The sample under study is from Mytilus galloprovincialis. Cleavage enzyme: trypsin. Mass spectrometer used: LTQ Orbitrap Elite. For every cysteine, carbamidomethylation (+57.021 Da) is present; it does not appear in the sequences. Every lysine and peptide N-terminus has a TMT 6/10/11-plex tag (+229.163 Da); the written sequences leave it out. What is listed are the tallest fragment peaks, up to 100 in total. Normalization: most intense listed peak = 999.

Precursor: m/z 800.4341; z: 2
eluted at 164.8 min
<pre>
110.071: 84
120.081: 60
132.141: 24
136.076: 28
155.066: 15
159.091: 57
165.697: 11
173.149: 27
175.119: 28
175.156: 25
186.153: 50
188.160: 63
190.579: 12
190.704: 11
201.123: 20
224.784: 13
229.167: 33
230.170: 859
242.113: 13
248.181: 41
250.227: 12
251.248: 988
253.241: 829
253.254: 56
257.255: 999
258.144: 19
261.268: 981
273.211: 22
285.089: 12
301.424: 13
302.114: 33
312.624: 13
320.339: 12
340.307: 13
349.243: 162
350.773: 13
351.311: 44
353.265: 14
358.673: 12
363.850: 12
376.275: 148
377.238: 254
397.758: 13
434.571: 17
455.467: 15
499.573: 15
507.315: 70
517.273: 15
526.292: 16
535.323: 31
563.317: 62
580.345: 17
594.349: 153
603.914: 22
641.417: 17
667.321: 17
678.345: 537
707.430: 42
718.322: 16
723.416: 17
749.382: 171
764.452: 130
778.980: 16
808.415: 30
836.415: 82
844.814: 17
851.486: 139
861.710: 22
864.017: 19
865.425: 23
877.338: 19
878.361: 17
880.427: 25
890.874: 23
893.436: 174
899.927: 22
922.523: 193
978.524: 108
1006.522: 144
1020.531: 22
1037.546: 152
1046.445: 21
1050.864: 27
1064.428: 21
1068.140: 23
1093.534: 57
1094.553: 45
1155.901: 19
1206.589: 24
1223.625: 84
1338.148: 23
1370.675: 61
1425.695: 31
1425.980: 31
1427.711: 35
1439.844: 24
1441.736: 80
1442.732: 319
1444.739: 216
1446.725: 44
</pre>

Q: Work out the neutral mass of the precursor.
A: 1598.854 Da, which is the difference m/z − 1.00728 multiplied by 2.

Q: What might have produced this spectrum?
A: FWDASGLSMK (very strong, 99%)

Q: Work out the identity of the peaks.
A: 120.081 = immonium F | 159.091 = immonium W | 230.170 = tag ion | 258.144 = SGL internal | 349.243 = a1 | 376.275 = y1 | 377.238 = b1 | 507.315 = y2 | 535.323 = a2 | 563.317 = b2 | 594.349 = y3 | 678.345 = b3 | 707.430 = y4 | 749.382 = b4 | 764.452 = y5 | 808.415 = a5 | 836.415 = b5 | 851.486 = y6 | 893.436 = b6 | 922.523 = y7 | 978.524 = a7 | 1006.522 = b7 | 1020.531 = y8-NH3 | 1037.546 = y8 | 1206.589 = b9-H2O | 1223.625 = y9